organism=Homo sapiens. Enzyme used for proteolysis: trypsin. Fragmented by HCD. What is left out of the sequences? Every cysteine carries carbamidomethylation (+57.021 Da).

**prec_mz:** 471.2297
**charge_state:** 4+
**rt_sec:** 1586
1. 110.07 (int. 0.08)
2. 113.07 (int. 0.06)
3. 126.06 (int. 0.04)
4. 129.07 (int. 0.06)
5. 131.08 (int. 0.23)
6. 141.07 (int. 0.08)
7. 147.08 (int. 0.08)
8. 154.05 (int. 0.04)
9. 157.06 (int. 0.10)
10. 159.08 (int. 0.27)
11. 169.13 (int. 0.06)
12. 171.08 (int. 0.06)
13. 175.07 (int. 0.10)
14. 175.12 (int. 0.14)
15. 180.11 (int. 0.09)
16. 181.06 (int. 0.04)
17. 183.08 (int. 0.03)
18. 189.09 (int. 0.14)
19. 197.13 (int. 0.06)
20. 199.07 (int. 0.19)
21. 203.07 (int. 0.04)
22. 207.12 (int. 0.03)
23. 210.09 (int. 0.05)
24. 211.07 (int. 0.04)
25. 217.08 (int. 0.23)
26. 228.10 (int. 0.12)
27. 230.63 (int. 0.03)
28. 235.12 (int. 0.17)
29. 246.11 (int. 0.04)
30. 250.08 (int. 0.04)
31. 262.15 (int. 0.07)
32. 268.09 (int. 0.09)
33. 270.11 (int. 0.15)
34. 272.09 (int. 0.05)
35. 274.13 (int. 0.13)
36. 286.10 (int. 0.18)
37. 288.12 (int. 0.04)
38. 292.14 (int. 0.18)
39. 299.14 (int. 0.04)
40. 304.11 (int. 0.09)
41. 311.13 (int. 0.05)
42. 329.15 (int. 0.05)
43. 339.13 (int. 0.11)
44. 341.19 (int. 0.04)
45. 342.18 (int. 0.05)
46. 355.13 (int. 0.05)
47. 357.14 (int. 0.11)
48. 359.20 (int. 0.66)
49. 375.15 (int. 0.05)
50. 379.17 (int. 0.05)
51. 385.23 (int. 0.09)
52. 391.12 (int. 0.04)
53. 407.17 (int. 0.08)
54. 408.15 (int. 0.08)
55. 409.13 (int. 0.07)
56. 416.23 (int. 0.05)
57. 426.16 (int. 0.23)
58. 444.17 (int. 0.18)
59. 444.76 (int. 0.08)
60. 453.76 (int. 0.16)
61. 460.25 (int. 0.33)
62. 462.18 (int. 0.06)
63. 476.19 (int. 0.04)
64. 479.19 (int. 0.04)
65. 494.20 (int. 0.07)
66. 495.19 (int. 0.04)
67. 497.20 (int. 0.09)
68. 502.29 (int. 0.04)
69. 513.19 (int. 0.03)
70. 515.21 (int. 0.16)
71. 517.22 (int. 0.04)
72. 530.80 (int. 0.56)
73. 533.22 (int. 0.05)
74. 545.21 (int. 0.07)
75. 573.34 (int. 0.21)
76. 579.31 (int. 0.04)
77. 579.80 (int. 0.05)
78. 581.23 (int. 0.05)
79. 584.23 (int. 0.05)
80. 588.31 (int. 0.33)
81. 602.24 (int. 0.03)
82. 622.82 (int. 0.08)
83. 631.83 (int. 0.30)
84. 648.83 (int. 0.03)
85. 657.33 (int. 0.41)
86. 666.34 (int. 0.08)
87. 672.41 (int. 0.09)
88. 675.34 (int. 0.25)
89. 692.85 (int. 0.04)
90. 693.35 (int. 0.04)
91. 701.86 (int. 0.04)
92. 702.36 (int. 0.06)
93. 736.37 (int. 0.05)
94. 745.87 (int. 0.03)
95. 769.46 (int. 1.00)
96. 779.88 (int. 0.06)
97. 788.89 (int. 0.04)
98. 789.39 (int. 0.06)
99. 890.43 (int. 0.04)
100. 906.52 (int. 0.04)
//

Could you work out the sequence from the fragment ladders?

The precursor, m/z 471.2297 with charge state 4+, has neutral mass 1880.890 Da.

We read the y series from the C-terminus, starting from water plus a proton (19.018):
y1 175.12: +156.10 = R
y2 262.15: +87.03 = S
y3 359.20: +97.05 = P
y4 460.25: +101.05 = T
y5 573.34: +113.09 = L/I
y6 672.41: +99.07 = V
y7 769.46: +97.05 = P
y8 906.52: +137.06 = H
Mass difference, last y ion to MH+: 975.38 = an unassigned stretch

b series read N-terminus first; origin at a proton (1.007):
b2 159.08: +158.07 = maybe A + S, or G + T; order not shown
b3 288.12: +129.04 = E
b4 375.15: +87.03 = S
b5 462.18: +87.03 = S
b6 533.22: +71.04 = A

The complement of y 906.52 lies 443.16 from b 533.22: an unassigned stretch

So far the sequence reads [158.07]ESSA[443.16]HPVLTPSR, with masses in place of the unread parts. Each L may be isoleucine.

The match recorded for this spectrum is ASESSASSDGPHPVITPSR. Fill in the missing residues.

158.07 = AS (calculated 158.069)
443.16 = SSDGP (calculated 443.165)
The whole peptide comes to 1880.886 Da, against 1880.890 measured.

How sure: confident
Identified fragments: 175.12: y1+; 262.15: y2+; 359.20: y3+; 180.11: y3++; 460.25: y4+; 230.63: y4++; 573.34: y5+; 672.41: y6+; 769.46: y7+; 385.23: y7++; 906.52: y8+; 453.76: y8++; 502.29: y9++; 530.80: y10++; 588.31: y11++; 631.83: y12++; 675.34: y13++; 159.08: b2+; 288.12: b3+; 375.15: b4+; 462.18: b5+; 533.22: b6+; 341.19: y3-H2O+; 342.18: y3-NH3+; 444.76: y8-H2O++; 579.31: y11-H2O++; 579.80: y11-NH3++; 622.82: y12-H2O++; 666.34: y13-H2O++; 701.86: y14-H2O++; 788.89: y16-H2O++; 141.07: b2-H2O+; 270.11: b3-H2O+; 357.14: b4-H2O+; 444.17: b5-H2O+; 515.21: b6-H2O+; 602.24: b7-H2O+; 131.08: a2+; 147.08: int(SS-CO); 157.06: int(SS-H2O); 169.13: int(PV-CO); 175.07: int(SS); 189.09: int(SE-CO); 197.13: int(PV); 199.07: int(SE-H2O); 203.07: int(SD); 207.12: int(PH-CO); 217.08: int(SE); 228.10: int(SSA-H2O); 235.12: int(PH); 246.11: int(SSA); 286.10: int(SES-H2O); 292.14: int(GPH); 304.11: int(SES); 407.17: int(DGPH); 110.07: immonium H; 702.36: y14-H2O++ 13C; 789.39: y16-H2O++ 13C